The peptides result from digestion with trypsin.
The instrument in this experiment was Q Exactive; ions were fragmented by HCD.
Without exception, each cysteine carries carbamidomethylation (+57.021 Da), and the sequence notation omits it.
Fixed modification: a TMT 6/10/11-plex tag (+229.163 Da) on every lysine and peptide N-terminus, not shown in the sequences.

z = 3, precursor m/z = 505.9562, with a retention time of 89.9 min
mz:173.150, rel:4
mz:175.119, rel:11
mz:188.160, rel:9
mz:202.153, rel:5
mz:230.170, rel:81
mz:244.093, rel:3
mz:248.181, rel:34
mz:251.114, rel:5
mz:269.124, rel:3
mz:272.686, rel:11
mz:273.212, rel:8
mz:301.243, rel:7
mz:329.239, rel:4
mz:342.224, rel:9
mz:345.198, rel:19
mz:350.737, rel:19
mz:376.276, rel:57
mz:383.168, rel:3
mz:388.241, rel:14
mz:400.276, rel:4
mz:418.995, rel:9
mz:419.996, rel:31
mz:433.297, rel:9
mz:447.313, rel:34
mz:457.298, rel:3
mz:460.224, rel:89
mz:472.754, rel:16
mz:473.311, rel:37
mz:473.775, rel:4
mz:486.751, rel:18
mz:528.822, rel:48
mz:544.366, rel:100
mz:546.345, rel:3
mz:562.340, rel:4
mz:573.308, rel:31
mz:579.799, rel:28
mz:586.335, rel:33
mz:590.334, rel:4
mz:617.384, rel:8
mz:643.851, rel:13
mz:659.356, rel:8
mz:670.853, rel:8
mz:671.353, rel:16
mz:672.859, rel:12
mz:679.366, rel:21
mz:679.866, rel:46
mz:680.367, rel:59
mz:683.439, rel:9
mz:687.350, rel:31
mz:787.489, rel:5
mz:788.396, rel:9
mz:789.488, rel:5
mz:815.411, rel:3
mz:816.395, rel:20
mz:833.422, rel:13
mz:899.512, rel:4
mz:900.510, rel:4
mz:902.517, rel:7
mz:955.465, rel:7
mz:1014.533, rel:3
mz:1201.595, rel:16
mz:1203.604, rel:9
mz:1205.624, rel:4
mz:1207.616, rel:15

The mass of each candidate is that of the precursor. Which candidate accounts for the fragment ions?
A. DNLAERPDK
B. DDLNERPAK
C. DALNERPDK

Answer: B, DDLNERPAK. How many b and y ions does each candidate match? 3 for A, 13 for B and 3 for C.

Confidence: 99%
Ions assigned: intact tag (230.170) | int NE (244.093) | y3++ (272.686) | y4-NH3++ (342.224) | b1+ (345.198) | y4++ (350.737) | y1+ (376.276) | y2+ (447.313) | b2+ (460.224) | b6++ (486.751) | y7++ (528.822) | y3+ (544.366) | b3+ (573.308) | y8++ (586.335) | a4+ (659.356) | y4-NH3+ (683.439) | b4+ (687.350) | a5+ (788.396) | b5+ (816.395) | b6-NH3+ (955.465)